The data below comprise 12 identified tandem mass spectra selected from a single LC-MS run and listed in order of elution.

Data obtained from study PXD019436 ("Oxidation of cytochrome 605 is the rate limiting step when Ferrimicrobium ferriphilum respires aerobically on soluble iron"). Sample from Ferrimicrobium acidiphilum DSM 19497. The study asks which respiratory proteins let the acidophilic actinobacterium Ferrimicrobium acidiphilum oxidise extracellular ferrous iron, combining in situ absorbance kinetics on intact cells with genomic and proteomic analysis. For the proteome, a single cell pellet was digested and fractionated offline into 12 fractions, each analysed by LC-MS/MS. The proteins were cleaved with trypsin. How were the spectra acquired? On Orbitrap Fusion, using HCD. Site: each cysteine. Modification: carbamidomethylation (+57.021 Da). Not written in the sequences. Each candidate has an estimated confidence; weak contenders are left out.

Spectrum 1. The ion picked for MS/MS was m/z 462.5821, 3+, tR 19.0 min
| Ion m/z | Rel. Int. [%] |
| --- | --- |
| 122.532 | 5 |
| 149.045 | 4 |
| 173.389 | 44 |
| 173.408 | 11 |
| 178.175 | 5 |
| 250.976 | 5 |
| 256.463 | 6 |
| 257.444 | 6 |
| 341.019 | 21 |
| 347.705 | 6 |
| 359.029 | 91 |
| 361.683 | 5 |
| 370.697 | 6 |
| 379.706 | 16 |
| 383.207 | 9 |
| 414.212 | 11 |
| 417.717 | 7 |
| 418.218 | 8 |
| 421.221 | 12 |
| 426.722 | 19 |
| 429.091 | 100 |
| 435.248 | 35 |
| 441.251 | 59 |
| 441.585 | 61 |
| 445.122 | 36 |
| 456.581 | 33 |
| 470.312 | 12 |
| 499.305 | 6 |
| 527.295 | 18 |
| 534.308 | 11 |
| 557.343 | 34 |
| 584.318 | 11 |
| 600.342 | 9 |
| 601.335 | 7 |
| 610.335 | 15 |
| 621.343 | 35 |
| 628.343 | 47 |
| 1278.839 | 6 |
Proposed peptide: RGEAITHSIVM[Oxidation]R
Match probability: 0.99
Monoisotopic mass: 1384.7245 Da; Precursor error: -0.0 ppm; Protein match: Fructose-1,6-bisphosphatase (glpX, A0A0D8FX58); Location: 292-303; Observed mass: 1384.724 Da
Peaks accounted for: 441.585 prec-CH4SO^3 13C | 441.251 prec-CH4SO^3 | 628.343 b6 | 621.343 y5 | 557.343 y5-CH4SO | 456.581 prec-H2O^3 | 426.722 b8^2 | 527.295 b5 | 379.706 y6^2 | 610.335 b6-H2O | 421.221 y3 | 470.312 y4-CH4SO | 534.308 y4 | 414.212 b4 | 383.207 b7^2 | 418.218 b8-H2O^2 13C | 417.717 b8-H2O^2 | 347.705 y6-CH4SO^2 | 499.305 a5 | 370.697 y6-H2O^2

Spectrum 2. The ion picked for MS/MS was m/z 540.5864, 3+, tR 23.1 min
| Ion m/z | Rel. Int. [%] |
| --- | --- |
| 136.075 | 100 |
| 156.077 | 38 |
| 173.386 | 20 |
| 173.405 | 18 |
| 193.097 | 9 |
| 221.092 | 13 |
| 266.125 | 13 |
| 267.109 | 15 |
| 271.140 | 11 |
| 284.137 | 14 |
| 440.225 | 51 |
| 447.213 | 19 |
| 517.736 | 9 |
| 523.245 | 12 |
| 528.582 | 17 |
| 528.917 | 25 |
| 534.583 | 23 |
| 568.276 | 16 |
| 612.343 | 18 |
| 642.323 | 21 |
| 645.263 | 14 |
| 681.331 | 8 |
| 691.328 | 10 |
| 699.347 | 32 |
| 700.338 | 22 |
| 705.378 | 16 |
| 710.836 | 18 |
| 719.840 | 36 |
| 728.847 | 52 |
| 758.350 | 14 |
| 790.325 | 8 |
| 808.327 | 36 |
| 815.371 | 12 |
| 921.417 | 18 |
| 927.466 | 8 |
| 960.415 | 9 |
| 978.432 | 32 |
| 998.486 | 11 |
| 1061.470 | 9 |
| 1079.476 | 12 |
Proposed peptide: YGTYHADLGTTGVQH
Match probability: 0.99
Monoisotopic mass: 1618.7376 Da; Precursor error: -0.1 ppm; Protein match: Glutamyl-tRNA(Gln) amidotransferase subunit A (gatA2, A0A0D8FT49); Location: 376-390; Observed mass: 1618.737 Da
Peaks accounted for: 136.075 immonium Y | 728.847 y14^2 | 440.225 y4 | 156.077 y1 | 719.840 y14-H2O^2 | 808.327 b7 | 699.347 y7 | 978.432 b9 | 534.583 prec-H2O^3 | 700.338 y13^2 | 642.323 y6 | 921.417 b8 | 568.276 y11^2 | 267.109 y2-NH3 | 284.137 y2 | 221.092 b2 | 266.125 y2-H2O | 1079.476 b10 | 998.486 y10 | 271.140 y5^2 | 691.328 y13-H2O^2 | 960.415 b9-H2O | 193.097 a2 | 1061.470 b10-H2O | 927.466 y9 | 790.325 b7-H2O | 681.331 y7-H2O

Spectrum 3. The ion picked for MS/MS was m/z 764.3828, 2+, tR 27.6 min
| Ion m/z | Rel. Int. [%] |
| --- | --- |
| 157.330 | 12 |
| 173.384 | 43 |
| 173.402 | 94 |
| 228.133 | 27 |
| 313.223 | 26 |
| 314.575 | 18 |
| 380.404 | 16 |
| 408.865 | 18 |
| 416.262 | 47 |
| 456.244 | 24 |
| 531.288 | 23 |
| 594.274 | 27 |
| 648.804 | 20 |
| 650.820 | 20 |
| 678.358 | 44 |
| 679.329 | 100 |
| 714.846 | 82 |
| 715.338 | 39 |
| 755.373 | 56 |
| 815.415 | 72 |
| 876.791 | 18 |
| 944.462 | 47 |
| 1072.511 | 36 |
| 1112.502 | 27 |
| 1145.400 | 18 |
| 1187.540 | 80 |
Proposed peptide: VAGLDQEHFDGIAR
Match probability: 0.99
Monoisotopic mass: 1526.7478 Da; Precursor error: +2.2 ppm; Protein match: Dihydroxy-acid dehydratase (ilvD, A0A0D8FWM1); Location: 399-412; Observed mass: 1526.751 Da
Peaks accounted for: 679.329 y12^2 | 714.846 y13^2 | 1187.540 y10 | 815.415 y7 | 755.373 prec-H2O^2 | 416.262 y4 | 944.462 y8 | 678.358 y6 | 1072.511 y9 | 594.274 y10^2 | 228.133 b3 | 1112.502 b10 | 456.244 b5 | 531.288 y5 | 650.820 y11^2

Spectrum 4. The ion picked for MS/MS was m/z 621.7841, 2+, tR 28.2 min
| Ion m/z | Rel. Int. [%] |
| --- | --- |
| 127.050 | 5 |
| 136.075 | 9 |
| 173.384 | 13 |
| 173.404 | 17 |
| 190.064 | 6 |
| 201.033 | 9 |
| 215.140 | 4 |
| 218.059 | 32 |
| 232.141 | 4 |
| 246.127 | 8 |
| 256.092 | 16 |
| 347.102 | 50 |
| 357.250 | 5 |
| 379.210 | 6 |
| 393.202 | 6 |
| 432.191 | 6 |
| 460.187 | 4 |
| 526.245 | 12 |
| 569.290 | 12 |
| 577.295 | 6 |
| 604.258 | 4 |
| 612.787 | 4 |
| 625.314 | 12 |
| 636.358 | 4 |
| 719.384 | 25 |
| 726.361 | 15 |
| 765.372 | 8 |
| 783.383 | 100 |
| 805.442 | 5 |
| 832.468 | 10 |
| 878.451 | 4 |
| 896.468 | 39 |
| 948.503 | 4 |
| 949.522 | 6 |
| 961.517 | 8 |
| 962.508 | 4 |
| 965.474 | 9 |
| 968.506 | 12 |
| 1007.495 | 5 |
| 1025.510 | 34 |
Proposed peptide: GCEIGTVM[Oxidation]FGR
Match probability: 0.99
Monoisotopic mass: 1241.5533 Da; Precursor error: +0.3 ppm; Protein match: Tyrosine phenol-lyase (tpl, A0A0D8FQH8); Location: 379-389; Observed mass: 1241.554 Da
Peaks accounted for: 783.383 y7 | 347.102 b3 | 896.468 y8 | 1025.510 y9 | 218.059 b2 | 719.384 y7-CH4SO | 726.361 y6 | 526.245 y4 | 625.314 y5 | 832.468 y8-CH4SO | 961.517 y9-CH4SO | 765.372 y7-H2O | 190.064 a2 | 432.191 a4 | 379.210 y3 | 1007.495 y9-H2O | 878.451 y8-H2O | 232.141 y2 | 460.187 b4

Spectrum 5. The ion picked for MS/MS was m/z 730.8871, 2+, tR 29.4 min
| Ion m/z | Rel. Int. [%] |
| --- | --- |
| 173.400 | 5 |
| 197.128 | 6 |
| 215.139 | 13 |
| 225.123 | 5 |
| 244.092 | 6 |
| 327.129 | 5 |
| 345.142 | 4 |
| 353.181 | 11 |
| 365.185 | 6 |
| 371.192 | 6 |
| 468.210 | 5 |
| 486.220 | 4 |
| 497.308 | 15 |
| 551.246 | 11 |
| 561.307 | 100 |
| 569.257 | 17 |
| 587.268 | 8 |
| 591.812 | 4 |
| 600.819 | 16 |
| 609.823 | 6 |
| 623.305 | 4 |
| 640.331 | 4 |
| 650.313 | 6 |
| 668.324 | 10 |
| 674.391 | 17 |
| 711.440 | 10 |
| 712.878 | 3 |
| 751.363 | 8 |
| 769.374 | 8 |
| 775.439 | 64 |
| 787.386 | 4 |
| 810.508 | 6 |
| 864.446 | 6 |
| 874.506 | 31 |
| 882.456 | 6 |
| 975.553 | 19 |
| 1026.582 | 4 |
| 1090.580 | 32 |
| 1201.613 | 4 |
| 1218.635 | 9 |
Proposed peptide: EIQDTVTIPVM[Oxidation]AK
Match probability: 0.99
Monoisotopic mass: 1459.7592 Da; Precursor error: +0.3 ppm; Protein match: Pyridoxal 5'-phosphate synthase subunit PdxS (pdxS, A0A0D8FYU8); Location: 71-83; Observed mass: 1459.760 Da
Peaks accounted for: 561.307 y5 | 775.439 y7 | 1090.580 y10 | 874.506 y8 | 975.553 y9 | 569.257 b5-H2O | 674.391 y6 | 600.819 y11-H2O^2 | 497.308 y5-CH4SO | 215.139 a2 | 353.181 b3-H2O | 668.324 b6-H2O | 711.440 y7-CH4SO | 1218.635 y11 | 769.374 b7-H2O | 587.268 b5 | 244.092 internal QD | 882.456 b8-H2O | 609.823 y11^2 | 371.192 b3 | 365.185 y3 | 197.128 internal PV | 810.508 y8-CH4SO | 225.123 b2-H2O | 468.210 b4-H2O | 327.129 internal QDT-H2O | 486.220 b4 | 1026.582 y10-CH4SO | 1201.613 y11-NH3 | 787.386 b7 | 345.142 internal QDT

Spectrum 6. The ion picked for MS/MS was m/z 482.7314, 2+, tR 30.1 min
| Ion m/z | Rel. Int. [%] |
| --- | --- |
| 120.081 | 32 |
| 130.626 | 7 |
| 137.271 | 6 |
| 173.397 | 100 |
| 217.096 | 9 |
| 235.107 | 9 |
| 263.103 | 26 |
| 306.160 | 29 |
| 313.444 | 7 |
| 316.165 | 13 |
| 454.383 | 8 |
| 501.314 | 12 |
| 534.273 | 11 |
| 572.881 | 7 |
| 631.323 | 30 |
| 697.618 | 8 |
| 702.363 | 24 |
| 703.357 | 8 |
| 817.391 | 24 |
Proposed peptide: FDAPLDMR
Match probability: 0.99
Monoisotopic mass: 963.4484 Da; Precursor error: -0.2 ppm; Protein match: Ribosomal RNA small subunit methyltransferase H (rsmH, A0A0D8FU39); Location: 150-157; Observed mass: 963.448 Da
Peaks accounted for: 120.081 immonium F | 631.323 y5 | 306.160 y2 | 263.103 b2 | 817.391 y7 | 702.363 y6 | 316.165 y5^2 | 534.273 y4 | 235.107 a2

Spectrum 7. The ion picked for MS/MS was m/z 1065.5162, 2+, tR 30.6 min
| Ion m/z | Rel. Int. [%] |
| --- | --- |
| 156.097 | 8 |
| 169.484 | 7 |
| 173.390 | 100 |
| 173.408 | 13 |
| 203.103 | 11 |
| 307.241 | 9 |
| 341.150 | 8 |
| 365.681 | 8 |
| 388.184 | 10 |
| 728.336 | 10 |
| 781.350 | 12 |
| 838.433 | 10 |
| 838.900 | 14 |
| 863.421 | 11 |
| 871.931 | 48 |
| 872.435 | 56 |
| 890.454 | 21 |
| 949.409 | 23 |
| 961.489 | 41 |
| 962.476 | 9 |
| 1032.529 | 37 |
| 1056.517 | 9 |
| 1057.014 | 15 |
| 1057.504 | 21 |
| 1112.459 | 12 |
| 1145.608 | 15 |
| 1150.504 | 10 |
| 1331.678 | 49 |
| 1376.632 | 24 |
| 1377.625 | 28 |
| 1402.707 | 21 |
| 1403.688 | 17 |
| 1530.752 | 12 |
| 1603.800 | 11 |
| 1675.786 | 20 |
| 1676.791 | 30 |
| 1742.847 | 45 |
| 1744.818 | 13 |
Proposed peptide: TGTQPDQAGELAAGCQSLGLR
Match probability: 0.90
Monoisotopic mass: 2129.0171 Da; Precursor error: +0.3 ppm; Protein match: D-threo-3-hydroxyaspartate dehydratase (dthadh, A0A0D8FR25); Location: 165-185; Observed mass: 2129.018 Da
Peaks accounted for: 872.435 y8-H2O | 1331.678 y13 | 871.931 y17^2 | 1742.847 y17 | 961.489 y9 | 1032.529 y10 | 890.454 y8 | 1402.707 y14 | 1145.608 y11 | 1057.014 prec-NH3^2 | 781.350 b8-H2O | 863.421 y17-NH3^2 | 388.184 b4 | 1056.517 prec-H2O^2

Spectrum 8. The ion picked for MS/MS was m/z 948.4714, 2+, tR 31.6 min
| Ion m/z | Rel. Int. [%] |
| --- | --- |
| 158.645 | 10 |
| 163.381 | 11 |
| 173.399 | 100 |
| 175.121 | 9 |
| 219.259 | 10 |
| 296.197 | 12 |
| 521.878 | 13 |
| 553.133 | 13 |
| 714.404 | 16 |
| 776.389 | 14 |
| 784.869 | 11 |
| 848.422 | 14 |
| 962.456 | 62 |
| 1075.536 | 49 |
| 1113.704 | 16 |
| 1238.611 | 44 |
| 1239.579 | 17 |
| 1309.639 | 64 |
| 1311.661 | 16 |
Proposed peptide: SLGDTIAYIGEGDDVSKR
Match probability: 0.90
Monoisotopic mass: 1894.9272 Da; Precursor error: +0.5 ppm; Protein match: GIY-YIG domain-containing protein (FEAC_14220, A0A0D8FUK1); Location: 63-80; Observed mass: 1894.928 Da
Peaks accounted for: 1309.639 y12 | 962.456 y9 | 1075.536 y10 | 1238.611 y11 | 848.422 y16^2 | 776.389 y7 | 175.121 y1

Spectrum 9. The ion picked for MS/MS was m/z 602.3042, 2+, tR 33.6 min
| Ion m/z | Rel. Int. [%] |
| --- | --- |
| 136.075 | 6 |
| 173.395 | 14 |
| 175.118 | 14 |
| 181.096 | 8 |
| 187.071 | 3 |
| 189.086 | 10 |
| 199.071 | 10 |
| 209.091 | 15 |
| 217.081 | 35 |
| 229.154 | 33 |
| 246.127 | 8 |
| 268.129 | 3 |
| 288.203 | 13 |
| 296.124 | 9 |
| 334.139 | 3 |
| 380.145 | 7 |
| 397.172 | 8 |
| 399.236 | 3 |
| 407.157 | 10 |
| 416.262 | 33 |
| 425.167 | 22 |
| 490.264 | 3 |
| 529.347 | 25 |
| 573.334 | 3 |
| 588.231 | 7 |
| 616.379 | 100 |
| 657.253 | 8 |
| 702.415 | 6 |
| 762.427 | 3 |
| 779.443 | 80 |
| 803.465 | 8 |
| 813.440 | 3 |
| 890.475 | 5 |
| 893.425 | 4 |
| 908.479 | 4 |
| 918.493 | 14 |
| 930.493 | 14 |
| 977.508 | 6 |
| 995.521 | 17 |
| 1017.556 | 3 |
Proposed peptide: [Gln->pyro-Glu]-QPSEYSIQLR
Match probability: 0.99
Monoisotopic mass: 1202.5932 Da; Precursor error: +0.6 ppm; Protein match: Small ribosomal subunit protein uS4 (rpsD, A0A0D8FYR5); Location: 50-59; Observed mass: 1202.594 Da
Peaks accounted for: 616.379 y5 | 779.443 y6 | 217.081 internal SE | 416.262 y3 | 529.347 y4 | 425.167 b4 | 995.521 y8 | 209.091 b2 | 175.118 y1 | 288.203 y2 | 407.157 b4-H2O | 189.086 internal SE-CO | 199.071 internal SE-H2O | 296.124 b3 | 397.172 a4 | 657.253 b6-H2O | 181.096 a2 | 588.231 b5 | 380.145 internal SEY | 136.075 immonium Y | 977.508 y8-H2O | 890.475 y7-H2O | 908.479 y7 | 268.129 a3 | 399.236 y3-NH3

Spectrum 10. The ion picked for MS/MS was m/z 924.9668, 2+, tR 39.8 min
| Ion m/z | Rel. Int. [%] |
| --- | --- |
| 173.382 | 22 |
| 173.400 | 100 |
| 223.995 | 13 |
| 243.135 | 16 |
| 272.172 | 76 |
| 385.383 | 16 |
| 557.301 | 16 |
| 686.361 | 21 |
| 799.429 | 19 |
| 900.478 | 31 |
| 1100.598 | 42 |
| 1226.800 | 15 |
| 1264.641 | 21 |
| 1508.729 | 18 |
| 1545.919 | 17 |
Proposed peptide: LEVDEYSLTLEAVDPR
Match probability: 0.90
Monoisotopic mass: 1847.9153 Da; Precursor error: +2.0 ppm; Protein match: Isoleucine--tRNA ligase (ileS, A0A0D8FWJ5); Location: 941-956; Observed mass: 1847.919 Da
Peaks accounted for: 272.172 y2 | 1100.598 y10 | 900.478 y8 | 799.429 y7 | 243.135 b2 | 557.301 y5

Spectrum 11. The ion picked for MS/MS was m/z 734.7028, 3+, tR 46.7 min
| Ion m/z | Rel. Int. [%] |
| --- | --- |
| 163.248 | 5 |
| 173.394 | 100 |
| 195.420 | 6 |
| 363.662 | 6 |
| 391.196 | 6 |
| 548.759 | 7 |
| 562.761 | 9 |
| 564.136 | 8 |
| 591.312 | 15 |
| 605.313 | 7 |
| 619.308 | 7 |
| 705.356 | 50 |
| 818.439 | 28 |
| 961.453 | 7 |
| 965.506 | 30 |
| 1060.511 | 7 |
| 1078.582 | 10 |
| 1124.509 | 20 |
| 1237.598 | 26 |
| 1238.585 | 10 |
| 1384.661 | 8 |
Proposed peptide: M[Oxidation]ELLSHSFYLFINSLTDR
Match probability: 0.90
Monoisotopic mass: 2201.0827 Da; Precursor error: +1.8 ppm; Protein match: Ribosome hibernation promoting factor (hpf, A0A0D8FUW9); Location: 142-159; Observed mass: 2201.087 Da
Peaks accounted for: 705.356 y6 | 965.506 y8 | 818.439 y7 | 1237.598 b10 | 1124.509 b9 | 591.312 y5 | 1078.582 y9 | 562.761 b9^2 | 1384.661 b11 | 961.453 b8 | 1060.511 b9-CH4SO | 619.308 b10^2 | 391.196 y3

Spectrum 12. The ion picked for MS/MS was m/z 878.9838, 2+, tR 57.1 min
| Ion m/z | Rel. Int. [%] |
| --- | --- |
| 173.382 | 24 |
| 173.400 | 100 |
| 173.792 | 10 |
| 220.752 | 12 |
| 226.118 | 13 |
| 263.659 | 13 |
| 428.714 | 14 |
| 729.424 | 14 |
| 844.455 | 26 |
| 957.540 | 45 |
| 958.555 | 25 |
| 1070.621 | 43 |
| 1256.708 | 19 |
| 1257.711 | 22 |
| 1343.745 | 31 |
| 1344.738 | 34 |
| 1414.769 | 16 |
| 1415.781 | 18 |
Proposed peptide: GSVVASWLLDLAADALR
Match probability: 0.90
Monoisotopic mass: 1755.9519 Da; Precursor error: +0.6 ppm; Protein match: 6-phosphogluconate dehydrogenase, NADP(+)-dependent, decarboxylating (gndA, A0A0D8FRN7); Location: 249-265; Observed mass: 1755.953 Da
Peaks accounted for: 957.540 y9 | 1070.621 y10 | 1344.738 y12 13C | 1343.745 y12 | 844.455 y8 | 1257.711 y11 13C | 1256.708 y11 | 1415.781 y13 13C | 1414.769 y13 | 729.424 y7 | 226.118 b3-H2O